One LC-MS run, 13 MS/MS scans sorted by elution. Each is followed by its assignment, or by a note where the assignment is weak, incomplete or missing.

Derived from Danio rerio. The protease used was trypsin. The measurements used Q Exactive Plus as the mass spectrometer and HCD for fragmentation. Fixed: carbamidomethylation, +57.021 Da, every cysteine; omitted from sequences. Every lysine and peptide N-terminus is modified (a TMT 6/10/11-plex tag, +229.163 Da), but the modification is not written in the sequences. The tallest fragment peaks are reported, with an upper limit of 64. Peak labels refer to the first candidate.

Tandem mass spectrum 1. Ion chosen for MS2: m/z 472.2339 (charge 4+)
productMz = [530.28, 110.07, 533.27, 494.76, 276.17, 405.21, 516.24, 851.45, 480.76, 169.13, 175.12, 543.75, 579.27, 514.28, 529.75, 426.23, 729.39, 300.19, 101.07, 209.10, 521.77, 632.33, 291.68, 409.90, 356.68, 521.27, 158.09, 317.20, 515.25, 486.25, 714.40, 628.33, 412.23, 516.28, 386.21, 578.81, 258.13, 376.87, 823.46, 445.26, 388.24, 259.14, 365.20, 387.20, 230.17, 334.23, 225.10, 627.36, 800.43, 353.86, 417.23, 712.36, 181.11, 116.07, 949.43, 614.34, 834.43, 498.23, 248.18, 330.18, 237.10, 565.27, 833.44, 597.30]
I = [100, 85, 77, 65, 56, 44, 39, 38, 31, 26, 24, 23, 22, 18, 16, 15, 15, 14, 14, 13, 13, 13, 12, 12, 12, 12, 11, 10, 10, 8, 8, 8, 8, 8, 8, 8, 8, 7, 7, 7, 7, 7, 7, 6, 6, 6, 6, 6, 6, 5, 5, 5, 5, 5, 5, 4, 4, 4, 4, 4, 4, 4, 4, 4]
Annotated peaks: 175.12 = y1 +R, 276.17 = y2 +T, 405.21 = y3 +E, 533.27 = y4 +Q, 632.33 = y5 +V, 729.39 = y6 +P, 365.20 = y6(2+), 800.43 = y7 +A, 317.20 = b1 +S, 445.26 = b2 +Q, 949.43 = b6, 543.75 = b7(2+) +H, 579.27 = b8(2+) +A, 158.09 = y1-17, 259.14 = y2-17, 387.20 = y3-18, 515.25 = y4-18, 516.24 = y4-17, 258.13 = y4-18(2+), 712.36 = y6-17, 356.68 = y6-17(2+), 514.28 = b3-98, 627.36 = b4-98, 714.40 = b5-98, 851.45 = b6-98, 426.23 = b6-98(2+), 494.76 = b7-98(2+), 530.28 = b8-98(2+), 578.81 = b9-98(2+), 628.33 = b10-98(2+), 181.11 = int HA-28, 209.10 = int HA, 225.10 = int SH, 101.07 = immonium Q, 110.07 = immonium H, 230.17 = whole tag
Top hit: SQS[Phospho]LSHHAPVQETR
Match probability: 0.80
Alternative assignments: SQSLS[Phospho]HHAPVQETR 0.15
Same sequence; the site is what is uncertain.
Taxon: Danio rerio

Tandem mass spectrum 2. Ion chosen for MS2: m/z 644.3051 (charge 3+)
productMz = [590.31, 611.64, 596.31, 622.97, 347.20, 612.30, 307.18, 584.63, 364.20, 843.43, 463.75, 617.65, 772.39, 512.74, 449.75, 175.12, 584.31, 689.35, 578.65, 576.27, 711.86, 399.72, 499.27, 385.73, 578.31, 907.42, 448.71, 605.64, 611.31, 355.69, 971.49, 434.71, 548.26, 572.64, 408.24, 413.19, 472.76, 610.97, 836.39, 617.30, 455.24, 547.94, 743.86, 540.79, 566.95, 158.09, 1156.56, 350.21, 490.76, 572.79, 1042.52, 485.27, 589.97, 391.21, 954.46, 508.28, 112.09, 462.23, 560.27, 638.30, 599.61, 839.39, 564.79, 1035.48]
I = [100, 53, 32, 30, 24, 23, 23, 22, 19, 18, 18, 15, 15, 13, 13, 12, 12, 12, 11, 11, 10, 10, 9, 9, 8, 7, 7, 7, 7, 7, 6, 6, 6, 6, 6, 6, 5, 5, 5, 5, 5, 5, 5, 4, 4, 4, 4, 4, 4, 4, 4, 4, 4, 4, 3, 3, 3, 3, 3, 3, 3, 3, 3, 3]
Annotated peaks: 175.12 = y1 +R, 347.20 = y3 +TA, 462.23 = y4 +D, 576.27 = y5 +N, 689.35 = y6 +L, 836.39 = y7 +M[Oxidation], 907.42 = y8 +A, 1035.48 = y9 +Q, 413.19 = b5(2+), 448.71 = b6(2+) +A, 512.74 = b7(2+) +Q, 548.26 = b8(2+) +A, 158.09 = y1-17, 772.39 = y7-64, 843.43 = y8-64, 971.49 = y9-64, 1042.52 = y10-64, 1156.56 = y11-64, 307.18 = b4-98(2+), 364.20 = b5-98(2+), 399.72 = b6-98(2+), 463.75 = b7-98(2+), 499.27 = b8-98(2+), 572.79 = b9-98(2+), 743.86 = b12-98(2+), 611.64 = parent-98(3+), 622.97 = parent-64(3+), 638.30 = parent-18(3+), 112.09 = immonium R-17
Top hit: RTGS[Phospho]NAQAM[Oxidation]LNDTAR
Match probability: 0.90
Alternative assignments: RT[Phospho]GSNAQAM[Oxidation]LNDTAR 0.10
Same sequence; the site is what is uncertain.
Modifications: phosphorylation on S4 and oxidation on M9
Calculated mass: 1929.8931 Da
Taxon: Danio rerio
Order not shown by the fragments: R1-N5, T13-A14

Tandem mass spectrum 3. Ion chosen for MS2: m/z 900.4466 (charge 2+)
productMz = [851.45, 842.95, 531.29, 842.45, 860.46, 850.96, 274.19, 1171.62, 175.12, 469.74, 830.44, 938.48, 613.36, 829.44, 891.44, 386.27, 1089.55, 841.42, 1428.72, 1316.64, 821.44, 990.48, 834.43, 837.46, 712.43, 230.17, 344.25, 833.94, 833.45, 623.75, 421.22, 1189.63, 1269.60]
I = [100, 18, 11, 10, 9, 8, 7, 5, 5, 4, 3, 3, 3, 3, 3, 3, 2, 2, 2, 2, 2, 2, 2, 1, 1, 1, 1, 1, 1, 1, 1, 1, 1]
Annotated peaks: 175.12 = y1 +R, 274.19 = y2 +V, 531.29 = y4 +QE, 990.48 = y9, 1089.55 = y10 +V, 386.27 = b1 +R, 1269.60 = b10, 1316.64 = y13-98, 613.36 = b4-98, 712.43 = b5-98, 1171.62 = b10-98, 1428.72 = b12-98, 851.45 = parent-98(2+), 891.44 = parent-18(2+), 230.17 = whole tag
Top hit: RTGS[Phospho]VGTVSDQEVR
Match probability: 0.60
Alternative assignments: RT[Phospho]GSVGTVSDQEVR 0.30
Same sequence; the site is what is uncertain.
Taxon: Danio rerio

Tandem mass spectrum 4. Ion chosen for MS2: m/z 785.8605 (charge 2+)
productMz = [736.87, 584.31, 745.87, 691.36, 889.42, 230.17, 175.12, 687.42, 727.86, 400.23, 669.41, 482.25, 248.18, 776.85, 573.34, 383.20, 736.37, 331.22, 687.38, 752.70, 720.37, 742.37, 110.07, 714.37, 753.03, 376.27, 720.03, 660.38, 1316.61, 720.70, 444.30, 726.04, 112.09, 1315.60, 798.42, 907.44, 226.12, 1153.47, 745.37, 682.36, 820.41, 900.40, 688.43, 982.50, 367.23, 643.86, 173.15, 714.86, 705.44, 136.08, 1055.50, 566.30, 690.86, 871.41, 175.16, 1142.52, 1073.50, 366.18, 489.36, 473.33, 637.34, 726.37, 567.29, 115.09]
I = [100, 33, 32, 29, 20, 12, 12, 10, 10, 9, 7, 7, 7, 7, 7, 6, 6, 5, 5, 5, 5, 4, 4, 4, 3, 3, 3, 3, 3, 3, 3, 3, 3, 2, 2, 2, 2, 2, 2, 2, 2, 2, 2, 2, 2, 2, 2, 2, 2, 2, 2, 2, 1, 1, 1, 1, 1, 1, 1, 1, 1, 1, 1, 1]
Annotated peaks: 175.12 = y1 +R, 400.23 = y3 +PQ, 584.31 = y5 +PS, 331.22 = b1 +T, 444.30 = b2 +L, 573.34 = b3 +E, 660.38 = b4 +S, 820.41 = b5 +C, 383.20 = y3-17, 566.30 = y5-18, 567.29 = y5-17, 900.40 = y8-98, 1142.52 = y10-98, 889.42 = b6-98, 1073.50 = b8-98, 1153.47 = b8-18, 736.87 = parent-98(2+), 776.85 = parent-18(2+), 226.12 = int PQ, 112.09 = immonium R-17, 230.17 = whole tag
Top hit: TLESCS[Phospho]PSPQR
Match probability: 0.98
Alternative assignments: none
Modifications: phosphorylation on S6
Calculated mass: 1569.7061 Da
Taxon: Danio rerio
Order not shown by the fragments: P7-S8, P9-Q10

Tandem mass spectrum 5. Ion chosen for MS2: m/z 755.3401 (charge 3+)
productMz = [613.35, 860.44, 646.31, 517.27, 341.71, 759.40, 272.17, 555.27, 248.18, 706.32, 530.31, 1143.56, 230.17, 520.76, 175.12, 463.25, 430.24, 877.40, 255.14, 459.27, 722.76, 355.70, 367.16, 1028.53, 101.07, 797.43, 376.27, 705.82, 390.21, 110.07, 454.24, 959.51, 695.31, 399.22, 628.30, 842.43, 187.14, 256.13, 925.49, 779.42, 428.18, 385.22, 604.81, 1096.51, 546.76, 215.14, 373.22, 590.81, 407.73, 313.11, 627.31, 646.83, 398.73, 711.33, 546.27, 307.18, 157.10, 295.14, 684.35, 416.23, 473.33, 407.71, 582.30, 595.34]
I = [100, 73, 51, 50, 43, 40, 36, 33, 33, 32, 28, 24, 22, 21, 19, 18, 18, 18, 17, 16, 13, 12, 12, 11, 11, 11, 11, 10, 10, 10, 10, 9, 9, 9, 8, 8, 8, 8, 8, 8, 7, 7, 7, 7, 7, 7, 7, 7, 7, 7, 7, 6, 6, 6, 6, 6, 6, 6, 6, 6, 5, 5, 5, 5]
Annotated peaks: 175.12 = y1 +R, 272.17 = y2 +P, 373.22 = y3 +T, 430.24 = y4 +G, 517.27 = y5 +S, 646.31 = y6 +E, 759.40 = y7 +L, 860.44 = y8 +T, 959.51 = y9 +V, 459.27 = b3 +AGT, 530.31 = b4 +A, 711.33 = b5 +T[Phospho], 255.14 = y2-17, 628.30 = y6-18, 842.43 = y8-18, 1028.53 = y10-98, 1143.56 = y11-98, 613.35 = b5-98, 797.43 = b7-98, 877.40 = b7-18, 925.49 = b8-98, 187.14 = int TL-28, 215.14 = int TL, 256.13 = int GTP, 428.18 = int PSQD, 101.07 = immonium Q, 230.17 = whole tag
Top hit: AGTAT[Phospho]PSQDS[Phospho]VTLESGTPR
Match probability: 0.99
Alternative assignments: none
Modifications: phosphorylation on T5 and phosphorylation on S10
Calculated mass: 2262.9973 Da
Taxon: Danio rerio
Order not shown by the fragments: A1-T3, P6-S10

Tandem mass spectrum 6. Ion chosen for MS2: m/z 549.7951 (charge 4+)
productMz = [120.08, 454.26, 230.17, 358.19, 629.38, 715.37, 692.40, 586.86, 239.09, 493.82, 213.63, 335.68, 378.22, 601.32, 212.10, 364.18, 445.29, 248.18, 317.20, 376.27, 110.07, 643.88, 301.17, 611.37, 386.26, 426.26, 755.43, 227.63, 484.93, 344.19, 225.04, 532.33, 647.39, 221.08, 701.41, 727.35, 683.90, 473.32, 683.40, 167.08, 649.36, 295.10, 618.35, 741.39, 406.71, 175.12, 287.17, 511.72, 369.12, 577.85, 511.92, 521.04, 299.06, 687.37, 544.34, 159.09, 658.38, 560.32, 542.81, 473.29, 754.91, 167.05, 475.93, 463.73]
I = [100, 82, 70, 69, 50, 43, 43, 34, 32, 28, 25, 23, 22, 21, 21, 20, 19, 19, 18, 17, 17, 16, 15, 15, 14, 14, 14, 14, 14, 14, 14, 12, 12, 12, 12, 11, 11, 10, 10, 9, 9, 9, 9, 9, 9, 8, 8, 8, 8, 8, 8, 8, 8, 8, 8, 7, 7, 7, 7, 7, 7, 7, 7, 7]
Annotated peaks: 376.27 = y1 +K, 727.35 = y4 +PSS[Phospho], 364.18 = y4(2+), 542.81 = y5(2+) +K, 741.39 = y8(2+) +PNW, 317.20 = b1 +S, 454.26 = b2 +H, 227.63 = b2(2+), 601.32 = b3 +F, 301.17 = b3(2+), 715.37 = b4 +N, 358.19 = b4(2+), 406.71 = b5(2+) +P, 463.73 = b6(2+) +N, 445.29 = y2-98, 532.33 = y3-98, 629.38 = y4-98, 493.82 = y5-98(2+), 586.86 = y6-98(2+), 643.88 = y7-98(2+), 692.40 = y8-98(2+), 426.26 = a2, 687.37 = a4, 212.10 = int NP, 544.34 = int WK, 658.38 = int NWK, 755.43 = int PNWK, 110.07 = immonium H, 120.08 = immonium F, 159.09 = immonium W, 230.17 = whole tag
Top hit: SHFNPNWKPSS[Phospho]K
Match probability: 0.90
Alternative assignments: SHFNPNWKPS[Phospho]SK 0.05
Same sequence; the site is what is uncertain.
Modifications: phosphorylation on S11
Calculated mass: 2195.1497 Da
Taxon: Danio rerio
Order not shown by the fragments: P9-S11

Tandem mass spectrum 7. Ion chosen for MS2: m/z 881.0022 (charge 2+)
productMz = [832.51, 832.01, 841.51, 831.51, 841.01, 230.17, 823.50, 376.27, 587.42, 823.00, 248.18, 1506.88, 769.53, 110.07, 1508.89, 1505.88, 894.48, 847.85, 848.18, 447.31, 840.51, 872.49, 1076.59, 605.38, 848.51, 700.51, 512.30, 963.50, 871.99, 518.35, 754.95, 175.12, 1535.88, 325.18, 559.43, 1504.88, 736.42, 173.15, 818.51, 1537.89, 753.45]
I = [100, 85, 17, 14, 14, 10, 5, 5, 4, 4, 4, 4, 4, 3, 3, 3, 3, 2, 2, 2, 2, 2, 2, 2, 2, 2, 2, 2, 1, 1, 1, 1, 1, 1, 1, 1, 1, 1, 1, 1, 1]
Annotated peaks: 376.27 = y1 +K, 447.31 = y2 +A, 518.35 = y3 +A, 605.38 = y4 +S, 736.42 = y5 +M, 894.48 = y7 +SA, 587.42 = b1 +K, 700.51 = b2 +L, 963.50 = y8-98, 1076.59 = y9-98, 769.53 = b3-98, 559.43 = a1, 832.01 = parent-98(2+), 871.99 = parent-18(2+), 230.17 = whole tag, 832.51 = parent-98(2+)+i, 872.49 = parent-18(2+)+i
Top hit: KLS[Phospho]SAMSAAK
Match probability: 0.98
Alternative assignments: none
Modifications: phosphorylation on S3
Calculated mass: 1759.9876 Da
Order not shown by the fragments: S4-A5

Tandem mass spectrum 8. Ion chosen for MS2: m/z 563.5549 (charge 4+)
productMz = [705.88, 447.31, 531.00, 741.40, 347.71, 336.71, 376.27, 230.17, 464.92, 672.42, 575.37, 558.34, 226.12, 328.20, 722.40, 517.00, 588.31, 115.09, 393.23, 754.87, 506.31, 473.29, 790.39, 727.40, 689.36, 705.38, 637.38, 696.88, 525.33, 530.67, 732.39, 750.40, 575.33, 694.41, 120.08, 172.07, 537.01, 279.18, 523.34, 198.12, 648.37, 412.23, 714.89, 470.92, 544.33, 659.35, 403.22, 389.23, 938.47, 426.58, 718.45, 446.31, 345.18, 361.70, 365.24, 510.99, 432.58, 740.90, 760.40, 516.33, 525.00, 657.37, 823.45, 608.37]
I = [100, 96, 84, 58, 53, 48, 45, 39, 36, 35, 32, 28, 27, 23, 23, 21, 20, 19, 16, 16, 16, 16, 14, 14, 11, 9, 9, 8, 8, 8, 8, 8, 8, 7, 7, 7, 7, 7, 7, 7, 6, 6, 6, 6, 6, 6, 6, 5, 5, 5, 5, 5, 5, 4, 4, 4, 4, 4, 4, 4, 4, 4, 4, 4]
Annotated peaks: 376.27 = y1 +K, 447.31 = y2 +A, 575.37 = y3 +Q, 672.42 = y4 +P, 336.71 = y4(2+), 608.37 = y7(2+) +KDA, 393.23 = b1 +Y, 506.31 = b2 +L, 754.87 = b8(2+), 790.39 = b9(2+) +A, 558.34 = y3-17, 328.20 = y4-17(2+), 657.37 = y8-17(2+), 575.33 = b3-98, 722.40 = b4-98, 823.45 = b5-98, 648.37 = b7-98(2+), 705.88 = b8-98(2+), 741.40 = b9-98(2+), 365.24 = a1, 198.12 = int PQ-28, 226.12 = int PQ, 473.29 = int DK, 544.33 = int KDA, 588.31 = int DKD, 659.35 = int DKDA, 689.36 = int TDKD, 120.08 = immonium F, 230.17 = whole tag
Top hit: YLS[Phospho]FTDKDAPQAK
Match probability: 0.98
Alternative assignments: none
Modifications: phosphorylation on S3
Calculated mass: 2250.1906 Da
Taxon: Danio rerio
Order not shown by the fragments: S3-D6, K7-D8

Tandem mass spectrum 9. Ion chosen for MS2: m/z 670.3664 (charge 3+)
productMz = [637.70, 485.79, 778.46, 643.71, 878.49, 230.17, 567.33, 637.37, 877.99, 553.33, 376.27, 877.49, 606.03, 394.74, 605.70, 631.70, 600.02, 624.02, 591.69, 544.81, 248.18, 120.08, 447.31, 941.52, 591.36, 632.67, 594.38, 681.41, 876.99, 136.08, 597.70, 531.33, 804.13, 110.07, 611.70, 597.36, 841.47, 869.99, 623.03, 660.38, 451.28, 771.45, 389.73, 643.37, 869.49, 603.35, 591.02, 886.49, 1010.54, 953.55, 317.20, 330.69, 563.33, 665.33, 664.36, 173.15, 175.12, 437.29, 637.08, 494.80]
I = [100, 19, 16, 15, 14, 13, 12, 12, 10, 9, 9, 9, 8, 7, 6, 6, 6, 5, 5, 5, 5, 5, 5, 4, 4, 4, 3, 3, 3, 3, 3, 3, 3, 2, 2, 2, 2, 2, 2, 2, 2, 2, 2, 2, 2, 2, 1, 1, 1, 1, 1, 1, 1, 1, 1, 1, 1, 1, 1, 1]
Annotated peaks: 376.27 = y1 +K, 447.31 = y2 +A, 594.38 = y3 +F, 681.41 = y4 +S, 778.46 = y5 +P, 389.73 = y5(2+), 941.52 = y6 +Y, 317.20 = b1 +S, 531.33 = b3 +TL, 394.74 = b5(2+) +TR, 451.28 = b6(2+) +L, 1010.54 = y7-98, 771.45 = b5-17, 485.79 = b7-98(2+), 567.33 = b8-98(2+), 637.70 = parent-98(3+), 664.36 = parent-18(3+), 120.08 = immonium F, 136.08 = immonium Y, 230.17 = whole tag
Top hit: STLTRLS[Phospho]YPSFAK
Match probability: 0.99
Alternative assignments: none
Modifications: phosphorylation on S7
Calculated mass: 2008.0800 Da
Taxon: Danio rerio
Order not shown by the fragments: T2-L3, T4-R5

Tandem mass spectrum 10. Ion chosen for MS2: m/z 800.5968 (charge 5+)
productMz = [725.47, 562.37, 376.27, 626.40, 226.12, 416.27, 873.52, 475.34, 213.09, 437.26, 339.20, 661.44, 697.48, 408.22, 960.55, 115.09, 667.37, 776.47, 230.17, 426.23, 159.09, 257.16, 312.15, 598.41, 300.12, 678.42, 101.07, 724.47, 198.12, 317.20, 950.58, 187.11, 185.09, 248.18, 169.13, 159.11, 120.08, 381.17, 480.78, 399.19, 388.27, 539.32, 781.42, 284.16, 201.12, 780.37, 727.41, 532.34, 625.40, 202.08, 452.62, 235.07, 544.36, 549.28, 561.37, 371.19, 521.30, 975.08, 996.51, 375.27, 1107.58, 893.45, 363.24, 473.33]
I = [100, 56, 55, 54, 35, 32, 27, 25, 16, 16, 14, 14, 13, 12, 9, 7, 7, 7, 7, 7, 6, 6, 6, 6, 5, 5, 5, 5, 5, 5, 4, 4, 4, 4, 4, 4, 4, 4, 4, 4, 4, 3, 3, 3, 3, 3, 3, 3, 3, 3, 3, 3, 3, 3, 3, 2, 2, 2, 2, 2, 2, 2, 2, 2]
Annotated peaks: 376.27 = y1 +K, 475.34 = y2 +V, 562.37 = y3 +S, 661.44 = y4 +V, 776.47 = y5 +D, 873.52 = y6 +P, 437.26 = y6(2+), 960.55 = y7 +S, 480.78 = y7(2+), 1107.58 = y8 +M[Oxidation], 317.20 = b1 +S, 416.27 = b2 +V, 626.40 = b4 +PL, 725.47 = b5 +V, 950.58 = b7 +PQ, 544.36 = y3-18, 388.27 = a2, 598.41 = a4, 697.48 = a5, 159.11 = int VS-28, 185.09 = int SP, 187.11 = int VS, 198.12 = int PQ-28, 202.08 = int NS, 213.09 = int PD, 226.12 = int PQ, 235.07 = int M[Oxidation]S, 300.12 = int SPD, 312.15 = int PDV, 339.20 = int PQL, 399.19 = int SPDV, 101.07 = immonium Q, 159.09 = immonium W, 230.17 = whole tag
Top hit: SVPLVPQLS[Phospho]LQNSQTSNANDWSSEM[Oxidation]SPDVSVK
Match probability: 0.25
Alternative assignments: SVPLVPQLSLQNS[Phospho]QTSNANDWSSEM[Oxidation]SPDVSVK 0.15; SVPLVPQLSLQNSQTS[Phospho]NANDWSSEM[Oxidation]SPDVSVK 0.15; SVPLVPQLSLQNSQTSNANDWS[Phospho]SEM[Oxidation]SPDVSVK 0.15
Same sequence; the site is what is uncertain.

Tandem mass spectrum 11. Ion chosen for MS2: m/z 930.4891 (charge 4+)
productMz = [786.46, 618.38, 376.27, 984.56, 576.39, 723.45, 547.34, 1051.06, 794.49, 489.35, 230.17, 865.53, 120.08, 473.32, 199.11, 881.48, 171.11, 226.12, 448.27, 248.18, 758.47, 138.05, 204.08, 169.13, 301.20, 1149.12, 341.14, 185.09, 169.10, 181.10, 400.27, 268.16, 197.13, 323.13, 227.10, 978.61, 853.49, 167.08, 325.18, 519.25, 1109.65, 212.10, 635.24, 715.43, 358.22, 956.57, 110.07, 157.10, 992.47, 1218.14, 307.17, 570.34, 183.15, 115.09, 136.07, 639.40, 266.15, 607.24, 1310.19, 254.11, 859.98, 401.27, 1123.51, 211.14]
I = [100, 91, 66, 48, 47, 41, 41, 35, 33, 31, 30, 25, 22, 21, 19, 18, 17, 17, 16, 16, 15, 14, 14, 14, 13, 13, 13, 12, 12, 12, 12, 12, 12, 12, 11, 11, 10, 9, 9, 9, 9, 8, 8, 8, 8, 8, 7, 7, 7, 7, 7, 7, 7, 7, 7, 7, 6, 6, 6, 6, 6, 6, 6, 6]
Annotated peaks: 376.27 = y1 +K, 489.35 = y2 +L, 576.39 = y3 +S, 723.45 = y4 +F, 794.49 = y5 +A, 865.53 = y6 +A, 978.61 = y7 +L, 1109.65 = y8 +M, 1051.06 = y17(2+), 1149.12 = y19(2+) +PV, 301.20 = b1 +A, 448.27 = b2 +F, 547.34 = b3 +V, 618.38 = b4 +A, 715.43 = b5 +P, 786.46 = b6 +A, 984.56 = b8 +PT, 758.47 = a6, 956.57 = a8, 157.10 = int PS-28, 167.08 = int PS-18, 169.10 = int AP, 169.13 = int PV-28, 171.11 = int VA, 181.10 = int PT-18, 185.09 = int PS, 197.13 = int PV, 199.11 = int PT, 266.15 = int PAP, 268.16 = int VAP, 635.24 = int PSSS[Phospho]PV, 110.07 = immonium H, 120.08 = immonium F, 230.17 = whole tag
Top hit: AFVAPAPTPSSS[Phospho]PVPTLSAHQQEMLAAFSLK
Match probability: 0.70
Alternative assignments: AFVAPAPTPSS[Phospho]SPVPTLSAHQQEMLAAFSLK 0.15; AFVAPAPTPS[Phospho]SSPVPTLSAHQQEMLAAFSLK 0.15
Same sequence; the site is what is uncertain.
Taxon: Danio rerio

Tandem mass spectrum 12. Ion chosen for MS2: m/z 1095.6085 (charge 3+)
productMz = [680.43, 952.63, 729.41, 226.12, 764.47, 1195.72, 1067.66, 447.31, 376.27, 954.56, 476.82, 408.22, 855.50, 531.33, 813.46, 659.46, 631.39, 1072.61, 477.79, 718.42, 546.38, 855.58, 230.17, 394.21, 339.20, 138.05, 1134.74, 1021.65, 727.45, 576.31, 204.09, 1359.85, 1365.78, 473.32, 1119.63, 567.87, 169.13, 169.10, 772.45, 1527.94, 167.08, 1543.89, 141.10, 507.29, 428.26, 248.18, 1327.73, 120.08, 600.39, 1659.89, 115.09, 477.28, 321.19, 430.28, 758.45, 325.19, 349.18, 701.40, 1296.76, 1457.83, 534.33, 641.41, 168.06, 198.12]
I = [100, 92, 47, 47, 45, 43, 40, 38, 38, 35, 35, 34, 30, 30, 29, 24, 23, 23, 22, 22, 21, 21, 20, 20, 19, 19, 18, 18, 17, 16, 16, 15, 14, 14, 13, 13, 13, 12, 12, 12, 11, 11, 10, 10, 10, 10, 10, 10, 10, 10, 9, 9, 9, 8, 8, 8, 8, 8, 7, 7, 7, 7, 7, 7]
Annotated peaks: 376.27 = y1 +K, 447.31 = y2 +A, 546.38 = y3 +V, 659.46 = y4 +L, 855.58 = y6 +PV, 952.63 = y7 +P, 476.82 = y7(2+), 1119.63 = y8 +S[Phospho], 1457.83 = y11 +PQI, 729.41 = y11(2+), 813.46 = y13(2+) +PA, 430.28 = b2 +SI, 531.33 = b3 +T, 727.45 = b5 +PV, 855.50 = b6 +Q, 1067.66 = b8 +VL, 1195.72 = b9 +Q, 1296.76 = b10 +T, 1659.89 = b13 +S[Phospho]PV, 1021.65 = y8-98, 1134.74 = y9-98, 567.87 = y9-98(2+), 1359.85 = y11-98, 680.43 = y11-98(2+), 1527.94 = y13-98, 764.47 = y13-98(2+), 1365.78 = b11-98, 141.10 = int PA-28, 169.10 = int PA, 198.12 = int PQ-28, 226.12 = int PQ, 325.19 = int PVQ, 339.20 = int PQI, 394.21 = int PAPQ, 507.29 = int PAPQI, 230.17 = whole tag
Top hit: SITPVQVLQTS[Phospho]PVPAPQIS[Phospho]PPVLVAK
Match probability: 0.99
Alternative assignments: none
Modifications: phosphorylation on S11 and phosphorylation on S19
Calculated mass: 3283.8004 Da
Taxon: Danio rerio
Order not shown by the fragments: S1-I2, P4-V5, V7-L8, S11-V13, P14-A15, P16-I18, P21-V22

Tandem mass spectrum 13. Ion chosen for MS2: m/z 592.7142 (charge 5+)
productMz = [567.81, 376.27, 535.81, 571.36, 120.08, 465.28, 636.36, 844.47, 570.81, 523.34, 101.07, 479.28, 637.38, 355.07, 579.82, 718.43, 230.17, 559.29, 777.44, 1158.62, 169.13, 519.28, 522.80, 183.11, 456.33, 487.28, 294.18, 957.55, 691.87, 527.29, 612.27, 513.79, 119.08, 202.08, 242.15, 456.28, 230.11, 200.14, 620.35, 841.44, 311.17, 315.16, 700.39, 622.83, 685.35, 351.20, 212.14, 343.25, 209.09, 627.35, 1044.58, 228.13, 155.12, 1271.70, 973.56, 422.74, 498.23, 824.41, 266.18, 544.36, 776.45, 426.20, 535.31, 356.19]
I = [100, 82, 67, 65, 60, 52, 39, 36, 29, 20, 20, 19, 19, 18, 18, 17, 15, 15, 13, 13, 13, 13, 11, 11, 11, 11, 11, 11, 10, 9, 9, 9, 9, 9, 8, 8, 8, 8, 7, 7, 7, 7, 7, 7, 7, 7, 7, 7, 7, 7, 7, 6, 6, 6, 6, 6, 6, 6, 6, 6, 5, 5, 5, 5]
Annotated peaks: 376.27 = y1 +K, 523.34 = y2 +F, 637.38 = y3 +N, 841.44 = y5 +GM[Oxidation], 519.28 = y7(2+) +PV, 567.81 = y8(2+) +P, 343.25 = b1 +L, 456.33 = b2 +L, 571.36 = b3 +D, 718.43 = b4 +F, 620.35 = y3-17, 777.44 = y5-64, 824.41 = y5-17, 973.56 = y7-64, 487.28 = y7-64(2+), 535.81 = y8-64(2+), 559.29 = y8-17(2+), 844.47 = b6-98, 957.55 = b7-98, 1044.58 = b8-98, 1158.62 = b9-98, 1271.70 = b10-98, 200.14 = int NL-28, 202.08 = int SN, 228.13 = int NL, 230.11 = int TQ, 242.15 = int LQ, 294.18 = int PPV, 315.16 = int LSN, 351.20 = int PPVG, 356.19 = int NLQ, 498.23 = int PPVGM[Oxidation], 101.07 = immonium Q, 120.08 = immonium F, 230.17 = whole tag
Top hit: LLDFGS[Phospho]LSNLQVTQPPVGM[Oxidation]NFK
Match probability: 0.99
Alternative assignments: none
Modifications: phosphorylation on S6 and oxidation on M19
Calculated mass: 2958.5332 Da
Taxon: Danio rerio
Order not shown by the fragments: G5-Q14, P16-V17, G18-M19